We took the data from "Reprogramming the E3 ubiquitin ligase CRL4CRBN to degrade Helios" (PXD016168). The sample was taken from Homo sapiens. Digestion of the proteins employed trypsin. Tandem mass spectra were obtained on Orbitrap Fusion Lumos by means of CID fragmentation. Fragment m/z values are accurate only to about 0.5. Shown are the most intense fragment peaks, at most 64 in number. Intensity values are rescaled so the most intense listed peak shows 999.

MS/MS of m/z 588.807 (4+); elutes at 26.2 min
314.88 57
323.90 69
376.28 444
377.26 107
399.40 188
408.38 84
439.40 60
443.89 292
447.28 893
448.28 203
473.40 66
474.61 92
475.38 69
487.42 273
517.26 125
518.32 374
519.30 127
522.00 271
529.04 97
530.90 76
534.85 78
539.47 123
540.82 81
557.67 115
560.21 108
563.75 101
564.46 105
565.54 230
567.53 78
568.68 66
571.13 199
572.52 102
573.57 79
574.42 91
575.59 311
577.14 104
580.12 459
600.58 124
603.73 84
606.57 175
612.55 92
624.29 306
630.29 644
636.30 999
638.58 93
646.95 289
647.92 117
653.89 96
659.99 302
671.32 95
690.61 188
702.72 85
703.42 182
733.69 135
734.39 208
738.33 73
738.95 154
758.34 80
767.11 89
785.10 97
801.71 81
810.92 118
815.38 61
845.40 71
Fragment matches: {"y2": 447.28, "y1": 376.28, "y3": 518.32, "y11 2+": 646.95, "y2 isotope": 448.28, "y12 2+": 690.61, "y3 isotope": 519.30, "y1 isotope": 377.26, "b4": 671.32, "b10 2+": 574.42, "b14 2+": 767.11, "b5": 758.34, "b13 2+": 738.33, "y4 2+": 323.90, "b6": 815.38, "y7 2+": 439.40}
Likeliest peptide: [TMT6plex]-LEQASGASSSQEAGSSQAAK[TMT6plex], very high
Modified residues: a TMT 6/10/11-plex tag on the N-terminus and a TMT 6/10/11-plex tag on K20 | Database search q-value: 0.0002 | Protein: tRNA-splicing endonuclease subunit Sen34 (TSEN34, Q9BSV6)